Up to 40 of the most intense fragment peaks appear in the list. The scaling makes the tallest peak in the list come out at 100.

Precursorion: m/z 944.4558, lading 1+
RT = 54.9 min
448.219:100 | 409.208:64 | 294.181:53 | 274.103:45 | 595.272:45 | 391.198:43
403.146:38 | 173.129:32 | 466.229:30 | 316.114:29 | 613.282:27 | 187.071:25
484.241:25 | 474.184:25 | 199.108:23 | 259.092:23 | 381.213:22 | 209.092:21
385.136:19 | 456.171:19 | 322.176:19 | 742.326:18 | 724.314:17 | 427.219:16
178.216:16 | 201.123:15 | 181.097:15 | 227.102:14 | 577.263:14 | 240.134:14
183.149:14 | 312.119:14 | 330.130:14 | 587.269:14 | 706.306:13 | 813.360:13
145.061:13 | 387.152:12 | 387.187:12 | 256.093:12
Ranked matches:
1. EPLSGEEAL	99%
Calculated mass: 943.4498 Da
Precursor mass error: -1.4 ppm
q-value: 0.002
Species: Homo sapiens
Precursor neutral mass: 943.449 Da
Order not fixed by the main ion series: E1-P2, L3-S4
Ion assignments: 199.108 = a(2), 227.102 = b(2), 256.093 = internal SGE-H2O, 274.103 = internal SGE, 312.119 = internal EEA-H2O, 316.114 = internal GEE, 330.130 = internal EEA, 387.152 = internal GEEA, 387.187 = internal LSGE, 403.146 = internal SGEE, 409.208 = b(4)-H2O, 427.219 = b(4), 466.229 = b(5)-H2O, 484.241 = b(5), 587.269 = y(6)-H2O, 595.272 = b(6)-H2O, 613.282 = b(6), 724.314 = b(7)-H2O, 742.326 = b(7), 813.360 = b(8)

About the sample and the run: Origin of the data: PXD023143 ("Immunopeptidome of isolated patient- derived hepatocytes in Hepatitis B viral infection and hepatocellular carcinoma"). Sample: Homo sapiens. The sample: extract: HLA-I bound peptides (immunoprecipitation). A protease was not used on the sample before the peptides were measured. Instrument: Orbitrap Fusion Lumos; fragmentation: HCD.